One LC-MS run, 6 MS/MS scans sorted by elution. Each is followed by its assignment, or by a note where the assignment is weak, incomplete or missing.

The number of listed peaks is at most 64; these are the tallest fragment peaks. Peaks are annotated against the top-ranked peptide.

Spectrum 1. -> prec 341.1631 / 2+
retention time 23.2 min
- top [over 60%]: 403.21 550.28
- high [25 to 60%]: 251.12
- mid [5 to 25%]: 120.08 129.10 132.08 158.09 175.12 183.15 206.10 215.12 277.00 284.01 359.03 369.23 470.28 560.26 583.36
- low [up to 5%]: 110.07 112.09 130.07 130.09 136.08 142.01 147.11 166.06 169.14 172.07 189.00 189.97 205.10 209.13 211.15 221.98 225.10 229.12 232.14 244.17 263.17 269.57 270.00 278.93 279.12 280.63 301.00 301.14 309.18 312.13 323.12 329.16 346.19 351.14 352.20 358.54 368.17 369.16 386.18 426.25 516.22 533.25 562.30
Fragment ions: y1 +R 175.12, y2 +G 232.14, y3 +N 346.19, y4 +G 403.21, y5 +F 550.28, b2 +MF 279.12, y1-NH3 158.09, y2-NH3 215.12, y3-NH3 329.16, y4-NH3 386.18, y5-NH3 533.25, a2 251.12, internal-GN 172.07, internal-FG 205.10, imm(R-NH3) 112.09, imm(F) 120.08
Sequence: MFGNGR, probability 0.99
Formula: C28H44N10O8S; Intensity explained: 64%; Taxon: Homo sapiens

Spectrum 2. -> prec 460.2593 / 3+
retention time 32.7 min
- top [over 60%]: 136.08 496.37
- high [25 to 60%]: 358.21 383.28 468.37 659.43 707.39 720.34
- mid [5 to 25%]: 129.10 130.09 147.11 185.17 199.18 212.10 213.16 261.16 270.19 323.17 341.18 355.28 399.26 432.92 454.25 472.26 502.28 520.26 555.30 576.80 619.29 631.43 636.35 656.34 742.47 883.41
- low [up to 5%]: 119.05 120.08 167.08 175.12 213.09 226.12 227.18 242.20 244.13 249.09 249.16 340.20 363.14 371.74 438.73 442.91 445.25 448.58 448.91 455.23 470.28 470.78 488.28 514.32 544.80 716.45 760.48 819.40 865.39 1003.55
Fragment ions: y1 +K 147.11, y2 +N 261.16, y3 +P 358.21, y4 +N 472.26, y5 +M(ox) 619.29, y6 +T 720.34, y7 +Y 883.41, y9(2+) +LL 555.30, b2 +RI 270.19, b3 +L 383.28, b4 +L 496.37, b5 +Y 659.43, b6 +T 760.48, y1-H2O 129.10, y1-NH3 130.09, y2-NH3 244.13, y3-H2O 340.20, y3-NH3 341.18, y4-NH3 455.23, y6-CH4SO 656.34, y7-CH4SO 819.40, y7-H2O 865.39, b6-H2O 742.47, b6-H2O(2+) 371.74, b7-H2O(2+) 445.25, b8-H2O 1003.55, b8-H2O(2+) 502.28, a2 242.20, a3 355.28, a4 468.37, a5 631.43, internal-IL-CO 199.18, internal-NP 212.10, internal-IL 227.18, internal-TM(ox) 249.09, internal-TM(ox)N 363.14, imm(Y) 136.08
Sequence: RILLYTM(ox)NPNK, probability 0.99
Formula: C61H103N17O17S; Intensity explained: 78%; Taxon: Homo sapiens

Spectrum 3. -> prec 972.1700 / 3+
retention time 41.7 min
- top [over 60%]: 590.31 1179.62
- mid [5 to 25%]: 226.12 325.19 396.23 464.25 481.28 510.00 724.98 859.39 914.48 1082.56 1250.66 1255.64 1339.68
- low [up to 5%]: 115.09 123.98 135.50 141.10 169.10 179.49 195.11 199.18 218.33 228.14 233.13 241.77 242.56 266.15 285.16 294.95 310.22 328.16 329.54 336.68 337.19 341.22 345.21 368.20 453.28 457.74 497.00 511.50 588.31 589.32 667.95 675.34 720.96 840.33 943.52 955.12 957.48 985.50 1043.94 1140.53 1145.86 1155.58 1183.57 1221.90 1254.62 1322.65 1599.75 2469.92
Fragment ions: y6 588.31, y7 +S 675.34, y10 +PAA 914.48, y10(2+) 457.74, y12 +PA 1082.56, y13 +P 1179.62, y13(2+) 590.31, y14 +A 1250.66, b3 +IGN 285.16, b5 +PV 481.28, b13 1339.68, b5-NH3 464.25, b13-NH3 1322.65, internal-AP-CO 141.10, internal-AP 169.10, internal-PP 195.11, internal-QP 226.12, internal-GLG 228.14, internal-APP 266.15, internal-APPA 337.19, internal-GNPV 368.20, internal-LGQP 396.23
Sequence: IGNPVPYNEGLGQPQ(deam)VAPPAPAASPAASSR, probability 0.55 or IGNPVPYN(deam)EGLGQPQVAPPAPAASPAASSR, probability 0.25 or IGNPVPYNEGLGQPQVAPPAPAASPAASSR as its M+1 isotope, probability 0.05 or anything else, probability 0.15
Taxon: Homo sapiens

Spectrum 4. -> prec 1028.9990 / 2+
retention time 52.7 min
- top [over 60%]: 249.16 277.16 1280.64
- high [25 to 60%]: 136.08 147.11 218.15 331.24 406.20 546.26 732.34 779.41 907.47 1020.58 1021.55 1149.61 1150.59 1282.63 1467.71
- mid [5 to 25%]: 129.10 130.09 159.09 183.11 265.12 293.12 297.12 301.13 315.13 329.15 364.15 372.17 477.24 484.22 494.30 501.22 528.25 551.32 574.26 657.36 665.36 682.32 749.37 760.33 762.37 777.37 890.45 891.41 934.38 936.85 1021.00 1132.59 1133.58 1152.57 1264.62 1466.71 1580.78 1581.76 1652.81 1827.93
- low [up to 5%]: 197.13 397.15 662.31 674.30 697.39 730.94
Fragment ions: y1 +K 147.11, y2 +A 218.15, y3 +I 331.24, y4 +Y 494.30, y5 +G 551.32, y6 +N 665.36, y7 +N 779.41, y8 +Q 907.47, y10 +EL 1149.61, y11 +M 1280.64, y12 +W 1466.71, b2 +LY 277.16, b3 +E 406.20, b4 +A 477.24, y1-H2O 129.10, y1-NH3 130.09, y8-NH3 890.45, b5-NH3 574.26, b6-NH3 760.33, a2 249.16, internal-YE-CO 265.12, internal-YE 293.12, internal-EAN-H2O 297.12, internal-NW 301.13, internal-EAN 315.13, internal-YEA 364.15, internal-ANW 372.17, imm(Y) 136.08, imm(W) 159.09, y12+i 1467.71
Sequence: LYEANWMELQNNGYIAK, probability 0.99
Formula: C93H137N23O28S; Intensity explained: 67%; Taxon: Homo sapiens

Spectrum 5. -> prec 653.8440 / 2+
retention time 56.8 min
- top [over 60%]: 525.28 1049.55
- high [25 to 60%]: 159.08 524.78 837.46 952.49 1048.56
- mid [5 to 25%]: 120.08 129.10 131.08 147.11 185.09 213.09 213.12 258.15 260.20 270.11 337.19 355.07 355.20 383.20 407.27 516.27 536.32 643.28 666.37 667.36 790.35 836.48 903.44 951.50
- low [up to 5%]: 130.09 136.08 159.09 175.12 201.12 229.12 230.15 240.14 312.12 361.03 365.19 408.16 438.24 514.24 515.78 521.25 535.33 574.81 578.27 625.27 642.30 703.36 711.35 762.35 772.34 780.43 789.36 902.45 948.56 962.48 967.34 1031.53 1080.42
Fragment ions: y1 +K 147.11, y2 +I 260.20, y3 +F 407.27, y4 +Q(deam) 536.32, y5 +M 667.36, y6 +I 780.43, y7 +G 837.46, y8 +D 952.49, y9 +P 1049.55, y9(2+) 525.28, y10(2+) +V 574.81, b2 +TG 159.08, b3 +V 258.15, b4 +P 355.20, y1-H2O 129.10, y1-NH3 130.09, y9-H2O 1031.53, y9-H2O(2+) 516.27, b3-H2O 240.14, b4-H2O 337.19, a2 131.08, a3 230.15, internal-PD-CO 185.09, internal-PD 213.09, internal-PDG 270.11, internal-PDGI 383.20, internal-MQ(deam)F 408.16, internal-PDGIM 514.24, internal-IMQ(deam)F 521.25, internal-PDGIMQ(deam) 643.28, imm(F) 120.08
Sequence: TGVPDGIMQ(deam)FIK, probability 0.99
Formula: C59H95N13O18S; Intensity explained: 70%; Taxon: Homo sapiens

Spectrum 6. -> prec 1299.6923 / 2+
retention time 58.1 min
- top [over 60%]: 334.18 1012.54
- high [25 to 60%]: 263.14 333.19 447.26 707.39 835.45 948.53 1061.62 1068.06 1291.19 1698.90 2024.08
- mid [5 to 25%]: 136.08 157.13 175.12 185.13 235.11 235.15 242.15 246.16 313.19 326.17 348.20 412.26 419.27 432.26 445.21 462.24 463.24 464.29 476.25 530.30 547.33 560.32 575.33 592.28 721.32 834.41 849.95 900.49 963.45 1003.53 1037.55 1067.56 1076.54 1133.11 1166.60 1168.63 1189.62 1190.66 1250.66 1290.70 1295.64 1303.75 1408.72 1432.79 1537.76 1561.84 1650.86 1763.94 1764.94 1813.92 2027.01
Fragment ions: y1 +R 175.12, y2 +A 246.16, y3 +S 333.19, y4 +V 432.26, y5 +Q 560.32, y6 +F 707.39, y7 +Q 835.45, y8 +L 948.53, y9 +L 1061.62, y10 +E 1190.66, y11 +L 1303.75, y12 +E 1432.79, y13 +E 1561.84, y14 +H 1698.90, y14(2+) 849.95, y15 +D 1813.92, y17 +PL 2024.08, y17(2+) 1012.54, y19(2+) +LQ 1133.11, y20(2+) +A 1168.63, b2 +VY 263.14, b3 +A 334.18, b4 +L 447.26, b5 +Q 575.33, b8 +PLD 900.49, b9 +H 1037.55, b10 +E 1166.60, b11 +E 1295.64, b12 +L 1408.72, b13 +E 1537.76, b14 +L 1650.86, b15 +L 1763.94, y17-H2O(2+) 1003.53, y18-H2O(2+) 1067.56, y18-NH3(2+) 1068.06, a2 235.15, a4 419.27, a5 547.33, internal-AL-CO 157.13, internal-AL 185.13, internal-YA 235.11, internal-LQ 242.15, internal-ALQ 313.19, internal-PLD 326.17, internal-YAL 348.20, internal-FQVS 462.24, internal-PLDH 463.24, internal-YALQ 476.25, internal-PLDHE 592.28, internal-PLDHEE 721.32, imm(Y) 136.08, b15+i 1764.94
Sequence: VYALQPLDHEELELLQFQVSAR, probability 0.99
Formula: C118H184N30O36; Intensity explained: 89%

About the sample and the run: The sample material stems from Homo sapiens. Protease for the digest: trypsin. The experiment used HCD for fragmentation.